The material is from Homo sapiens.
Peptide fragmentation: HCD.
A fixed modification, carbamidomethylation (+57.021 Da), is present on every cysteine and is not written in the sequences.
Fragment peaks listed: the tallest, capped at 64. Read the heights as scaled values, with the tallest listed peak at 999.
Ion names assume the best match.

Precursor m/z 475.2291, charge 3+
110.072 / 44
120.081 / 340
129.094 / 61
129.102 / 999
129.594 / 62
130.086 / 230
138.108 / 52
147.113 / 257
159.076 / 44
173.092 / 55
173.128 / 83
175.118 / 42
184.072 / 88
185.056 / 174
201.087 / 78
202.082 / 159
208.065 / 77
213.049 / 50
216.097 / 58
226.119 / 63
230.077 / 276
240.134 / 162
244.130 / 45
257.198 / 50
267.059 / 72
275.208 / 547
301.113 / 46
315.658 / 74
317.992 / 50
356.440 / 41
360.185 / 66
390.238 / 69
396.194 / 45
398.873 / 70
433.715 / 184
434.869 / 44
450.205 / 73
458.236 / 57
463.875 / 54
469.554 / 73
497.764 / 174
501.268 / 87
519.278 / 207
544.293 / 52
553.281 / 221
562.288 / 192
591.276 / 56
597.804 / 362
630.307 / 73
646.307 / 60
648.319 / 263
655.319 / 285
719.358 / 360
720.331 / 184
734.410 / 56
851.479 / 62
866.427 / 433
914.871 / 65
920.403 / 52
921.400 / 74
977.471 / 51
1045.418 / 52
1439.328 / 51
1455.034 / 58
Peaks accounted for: y1 +K (147.113); y2 +K (275.208); y2++ (138.108); y3 +D (390.238); y4 +E (519.278); y5 +E (648.319); y6 +A (719.358); y6++ (360.185); y7 +F (866.427); y7++ (433.715); y8++ +K (497.764); y9++ +E (562.288); y10++ +A (597.804); y10+++ (398.873); y11++ +D (655.319); b2 +ND (230.077); b3 +A (301.113); y1-H2O (129.102); y1-NH3 (130.086); y2-H2O (257.198); y2-NH3++ (129.594); y4-H2O (501.268); y5-H2O (630.307); y5-H2O++ (315.658); y9-H2O++ (553.281); y11-H2O++ (646.307); b2-NH3 (213.049); a2 (202.082); prec-NH3+++ (469.554); int(AE-CO) (173.092); int(AE) (201.087); int(DK) (244.130); Imm-F (120.081)
Top hit: NDAEKFAEEDKK - firm, 99%
PTMs: none | Molecular formula: C60H94N16O24 | Theoretical neutral mass: 1422.6627 Da | Explained intensity: 75% | Bonds covered: 11 of 11 | Species: Homo sapiens | Residues the ladder does not order: none